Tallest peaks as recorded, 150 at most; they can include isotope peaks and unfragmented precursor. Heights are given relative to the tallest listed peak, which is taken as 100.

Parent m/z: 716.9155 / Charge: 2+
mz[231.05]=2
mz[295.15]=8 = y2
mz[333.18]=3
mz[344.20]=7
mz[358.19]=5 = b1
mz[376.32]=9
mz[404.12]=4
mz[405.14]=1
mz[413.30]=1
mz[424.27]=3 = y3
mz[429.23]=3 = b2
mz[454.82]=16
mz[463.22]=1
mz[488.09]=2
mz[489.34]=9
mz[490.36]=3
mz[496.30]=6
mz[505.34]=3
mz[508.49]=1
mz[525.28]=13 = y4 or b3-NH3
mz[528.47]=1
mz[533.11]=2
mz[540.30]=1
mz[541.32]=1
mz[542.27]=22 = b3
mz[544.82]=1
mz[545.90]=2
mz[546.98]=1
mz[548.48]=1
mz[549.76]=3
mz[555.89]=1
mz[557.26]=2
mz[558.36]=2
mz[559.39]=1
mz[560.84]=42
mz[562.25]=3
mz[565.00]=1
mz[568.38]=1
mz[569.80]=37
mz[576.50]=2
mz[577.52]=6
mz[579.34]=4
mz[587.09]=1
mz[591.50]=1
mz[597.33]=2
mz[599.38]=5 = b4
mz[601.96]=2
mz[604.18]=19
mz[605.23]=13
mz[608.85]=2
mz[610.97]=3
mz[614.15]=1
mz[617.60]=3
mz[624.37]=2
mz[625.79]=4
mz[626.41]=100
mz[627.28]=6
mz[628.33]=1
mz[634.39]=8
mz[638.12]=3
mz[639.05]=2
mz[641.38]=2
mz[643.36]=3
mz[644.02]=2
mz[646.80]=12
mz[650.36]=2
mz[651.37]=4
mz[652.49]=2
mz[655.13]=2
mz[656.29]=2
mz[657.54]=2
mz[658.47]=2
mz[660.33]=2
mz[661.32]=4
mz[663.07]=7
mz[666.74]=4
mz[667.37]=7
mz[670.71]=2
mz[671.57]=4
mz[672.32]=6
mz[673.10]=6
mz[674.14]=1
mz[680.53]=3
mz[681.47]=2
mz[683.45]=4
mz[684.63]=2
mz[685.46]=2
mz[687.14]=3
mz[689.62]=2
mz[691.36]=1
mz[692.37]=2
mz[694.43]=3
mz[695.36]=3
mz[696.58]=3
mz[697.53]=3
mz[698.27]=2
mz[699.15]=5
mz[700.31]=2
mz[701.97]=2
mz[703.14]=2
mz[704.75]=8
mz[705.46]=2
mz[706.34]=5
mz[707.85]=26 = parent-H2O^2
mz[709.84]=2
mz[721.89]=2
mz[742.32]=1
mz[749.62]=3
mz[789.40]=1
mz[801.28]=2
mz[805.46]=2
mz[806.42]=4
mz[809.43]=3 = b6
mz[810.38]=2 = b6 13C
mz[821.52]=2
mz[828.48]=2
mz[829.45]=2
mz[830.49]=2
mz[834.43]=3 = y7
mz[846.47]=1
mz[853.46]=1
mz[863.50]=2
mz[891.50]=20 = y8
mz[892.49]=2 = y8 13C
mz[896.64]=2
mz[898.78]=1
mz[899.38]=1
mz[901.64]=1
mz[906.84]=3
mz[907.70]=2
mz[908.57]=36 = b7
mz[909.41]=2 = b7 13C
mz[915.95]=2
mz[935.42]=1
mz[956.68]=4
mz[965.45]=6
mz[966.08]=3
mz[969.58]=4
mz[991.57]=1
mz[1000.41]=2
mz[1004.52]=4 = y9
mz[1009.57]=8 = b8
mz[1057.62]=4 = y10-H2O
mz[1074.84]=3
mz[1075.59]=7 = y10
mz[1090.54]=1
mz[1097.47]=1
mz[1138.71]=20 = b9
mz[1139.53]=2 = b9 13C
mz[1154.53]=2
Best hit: (+229.16)-QALGPLVTELY (confidence 0.99)
Chemical formula: C64[13C]4H110N13[15N]O19
Calculated monoisotopic mass: 1431.8176 Da
Intensity explained: 26%
Backbone bonds with an ion: 8 of 10
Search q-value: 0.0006
Protein: Uridine 5'-monophosphate synthase (Umps, A0ABK0M2N2)
Neutral mass: 1431.816 Da

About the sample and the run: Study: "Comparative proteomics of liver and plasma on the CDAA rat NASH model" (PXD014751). The sample was prepared from Rattus norvegicus. Digested with trypsin. Measured on Orbitrap Fusion Lumos (CID). MS2 resolution: low (0.5 m/z tolerance).